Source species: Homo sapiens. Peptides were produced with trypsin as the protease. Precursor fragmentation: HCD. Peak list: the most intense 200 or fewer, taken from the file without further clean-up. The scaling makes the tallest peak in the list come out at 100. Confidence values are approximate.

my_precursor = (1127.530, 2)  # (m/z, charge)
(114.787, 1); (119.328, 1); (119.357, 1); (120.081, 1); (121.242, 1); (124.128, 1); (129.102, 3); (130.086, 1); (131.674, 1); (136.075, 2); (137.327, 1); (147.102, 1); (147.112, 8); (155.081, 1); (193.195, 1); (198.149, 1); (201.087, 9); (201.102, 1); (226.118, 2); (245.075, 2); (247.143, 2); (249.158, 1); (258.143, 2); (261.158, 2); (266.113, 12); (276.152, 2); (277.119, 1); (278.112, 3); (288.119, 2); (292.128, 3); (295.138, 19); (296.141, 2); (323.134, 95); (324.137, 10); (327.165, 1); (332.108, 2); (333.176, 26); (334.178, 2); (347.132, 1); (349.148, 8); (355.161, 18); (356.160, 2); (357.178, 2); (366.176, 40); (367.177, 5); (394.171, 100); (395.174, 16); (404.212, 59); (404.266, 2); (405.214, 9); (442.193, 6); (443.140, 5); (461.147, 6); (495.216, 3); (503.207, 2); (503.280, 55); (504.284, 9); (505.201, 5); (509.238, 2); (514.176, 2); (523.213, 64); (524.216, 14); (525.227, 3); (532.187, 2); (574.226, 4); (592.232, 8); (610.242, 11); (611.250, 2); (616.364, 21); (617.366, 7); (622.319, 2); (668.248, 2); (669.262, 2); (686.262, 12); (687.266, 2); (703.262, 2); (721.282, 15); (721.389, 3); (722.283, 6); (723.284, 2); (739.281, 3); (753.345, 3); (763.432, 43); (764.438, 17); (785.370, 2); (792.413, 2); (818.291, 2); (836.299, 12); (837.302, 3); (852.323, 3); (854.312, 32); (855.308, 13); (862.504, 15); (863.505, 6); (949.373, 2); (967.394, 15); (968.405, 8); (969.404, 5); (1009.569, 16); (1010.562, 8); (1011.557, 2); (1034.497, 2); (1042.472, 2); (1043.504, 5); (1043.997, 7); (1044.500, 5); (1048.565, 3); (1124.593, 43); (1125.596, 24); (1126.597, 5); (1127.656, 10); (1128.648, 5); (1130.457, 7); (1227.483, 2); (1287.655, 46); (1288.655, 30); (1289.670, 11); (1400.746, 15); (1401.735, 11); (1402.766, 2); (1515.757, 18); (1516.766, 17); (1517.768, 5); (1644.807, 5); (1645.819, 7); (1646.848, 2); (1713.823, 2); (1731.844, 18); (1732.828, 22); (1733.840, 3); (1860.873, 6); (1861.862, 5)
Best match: [Gln->pyro-Glu]-QGPGAESEDLYDFVFIVAGEK (prob. 99%)
Mods: cyclisation to pyroglutamate on the N-terminus
Molecular formula: C103H148N22O35
Calculated monoisotopic mass: 2253.0477 Da
Share of listed intensity explained: 88%
Backbone bonds with an ion: 19 of 20
Protein: Leucine-rich repeat-containing protein 41 (LRRC41, Q15345)
Location: 404-424
Species: Homo sapiens
Residues the ladder does not order: Q1-G2
Fragment matches: 120.081: immonium F, 129.102: y1-H2O, 130.086: y1-NH3, 136.075: immonium Y, 147.112: y1, 155.081: int GP, 201.087: int AE, 226.118: int PGA, 245.075: int ED, 247.143: int FV, 258.143: y2-H2O, 261.158: int FI, 266.113: b3, 276.152: y2, 288.119: int AES, 295.138: a4, 296.141: a4 M+1, 323.134: b4, 324.137: b4 M+1, 332.108: int SED, 333.176: y3, 334.178: y3 M+1, 355.161: int PGAE, 356.160: int PGAE M+1, 357.178: int VAGE, 366.176: a5, 367.177: a5 M+1, 394.171: b5, 395.174: b5 M+1, 404.212: y4, 405.214: y4 M+1, 442.193: int PGAES, 461.147: int ESED, 495.216: a6, 503.280: y5, 504.284: y5 M+1, 505.201: b6-H2O, 509.238: int DFVF, 523.213: b6, 524.216: b6 M+1, 592.232: b7-H2O, 610.242: b7, 611.250: b7 M+1, 616.364: y6, 617.366: y6 M+1, 721.282: b8-H2O, 722.283: b8-H2O M+1, 723.284: b8-H2O M+2, 739.281: b8, 763.432: y7, 764.438: y7 M+1, 836.299: b9-H2O, 837.302: b9-H2O M+1, 854.312: b9, 855.308: b9 M+1, 862.504: y8, 863.505: y8 M+1, 967.394: b10, 968.405: b10 M+1, 969.404: b10 M+2, 1009.569: y9, 1034.497: y19-H2O++, 1043.504: y19++, 1043.997: y19++ M+1, 1044.500: y19++ M+2, 1124.593: y10, 1125.596: y10 M+1, 1126.597: y10 M+2, 1130.457: b11, 1227.483: b12-H2O, 1287.655: y11, 1288.655: y11 M+1, 1289.670: y11 M+2, 1400.746: y12, 1515.757: y13, 1516.766: y13 M+1, 1517.768: y13 M+2, 1644.807: y14, 1645.819: y14 M+1, 1713.823: y15-H2O, 1731.844: y15, 1860.873: y16, 1861.862: y16 M+1